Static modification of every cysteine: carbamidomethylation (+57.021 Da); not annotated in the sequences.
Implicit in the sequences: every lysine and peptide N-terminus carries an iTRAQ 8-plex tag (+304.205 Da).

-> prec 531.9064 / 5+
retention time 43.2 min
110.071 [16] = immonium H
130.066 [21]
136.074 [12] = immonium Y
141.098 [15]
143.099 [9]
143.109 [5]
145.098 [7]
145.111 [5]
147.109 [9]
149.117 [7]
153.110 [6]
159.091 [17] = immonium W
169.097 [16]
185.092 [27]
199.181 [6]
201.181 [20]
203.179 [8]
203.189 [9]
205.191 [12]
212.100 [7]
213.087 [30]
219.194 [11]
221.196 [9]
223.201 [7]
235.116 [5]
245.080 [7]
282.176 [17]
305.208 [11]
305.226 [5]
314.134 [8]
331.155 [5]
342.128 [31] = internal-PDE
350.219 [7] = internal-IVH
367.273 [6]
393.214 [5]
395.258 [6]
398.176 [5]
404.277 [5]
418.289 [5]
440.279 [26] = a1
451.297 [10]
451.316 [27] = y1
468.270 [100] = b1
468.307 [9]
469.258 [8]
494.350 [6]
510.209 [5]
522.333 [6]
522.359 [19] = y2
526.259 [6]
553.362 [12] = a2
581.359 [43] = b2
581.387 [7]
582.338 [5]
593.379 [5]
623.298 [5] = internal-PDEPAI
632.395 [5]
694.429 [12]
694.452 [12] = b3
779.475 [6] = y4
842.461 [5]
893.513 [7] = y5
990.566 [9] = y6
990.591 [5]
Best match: YILPDEPAIIVHPNWAAK
ID confidence: 0.90
Not ruled out: none found
Modified residues: only the fixed ones
Precursor mass error: -3.4 ppm
Matched intensity: 45%
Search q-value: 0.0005
Order taken from the database: P4-H12, W15-A16

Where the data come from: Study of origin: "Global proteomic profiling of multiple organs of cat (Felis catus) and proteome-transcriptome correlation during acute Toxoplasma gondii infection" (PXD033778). The sample derives from Felis catus. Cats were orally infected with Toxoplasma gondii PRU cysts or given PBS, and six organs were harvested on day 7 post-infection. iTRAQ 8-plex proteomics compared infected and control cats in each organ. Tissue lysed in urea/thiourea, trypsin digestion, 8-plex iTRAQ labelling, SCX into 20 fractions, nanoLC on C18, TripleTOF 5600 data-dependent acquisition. Sample details: time: 7 days post-infection. Proteins were digested with trypsin. The instrument was TripleTOF 5600.